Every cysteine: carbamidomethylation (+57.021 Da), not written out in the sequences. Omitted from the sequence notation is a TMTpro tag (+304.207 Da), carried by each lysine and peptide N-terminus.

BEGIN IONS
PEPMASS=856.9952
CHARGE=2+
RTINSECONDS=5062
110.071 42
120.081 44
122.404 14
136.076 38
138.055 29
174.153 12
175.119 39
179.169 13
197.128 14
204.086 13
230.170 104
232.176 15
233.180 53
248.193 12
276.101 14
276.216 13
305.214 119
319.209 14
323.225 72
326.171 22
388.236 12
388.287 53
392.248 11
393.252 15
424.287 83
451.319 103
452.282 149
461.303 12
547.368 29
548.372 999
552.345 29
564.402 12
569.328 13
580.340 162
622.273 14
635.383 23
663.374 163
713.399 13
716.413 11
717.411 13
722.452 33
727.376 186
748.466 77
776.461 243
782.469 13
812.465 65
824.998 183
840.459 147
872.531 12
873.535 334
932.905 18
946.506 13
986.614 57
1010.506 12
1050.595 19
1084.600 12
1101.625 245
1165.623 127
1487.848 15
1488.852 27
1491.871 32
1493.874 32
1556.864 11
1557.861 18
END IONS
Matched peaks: y2 548.372, y5 873.535, b7-CH4SO 1101.625, b4-CH4SO 776.461, b3 727.376, prec-CH4SO^2 824.998, b3-CH4SO 663.374, b2 580.340, b1 452.282, b4 840.459, b7 1165.623, whole tag 305.214, y1 451.319, a1 424.287, a4 812.465, y6 986.614, immonium F 120.081, a2 552.345, internal-PLD 326.171, b6 1050.595, internal-QM[+15.9949] 276.101
Assignment: FQM[+15.9949]IPLDPK (very strong)
Mods: oxidation on M3 | Calculated mass: 1711.9828 Da | Share of listed intensity explained: 77% | Cleavages seen: 7 of 8 | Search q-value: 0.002 | Source protein: Thrombospondin-1 (THBS1, P07996) | Organism: Homo sapiens | Measured neutral mass: 1711.976 Da | Order not shown by the fragments: P5-L6

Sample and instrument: Organism(s): Homo sapiens. enzyme=trypsin. Instrument: Orbitrap Exploris 480 (fragmentation by HCD).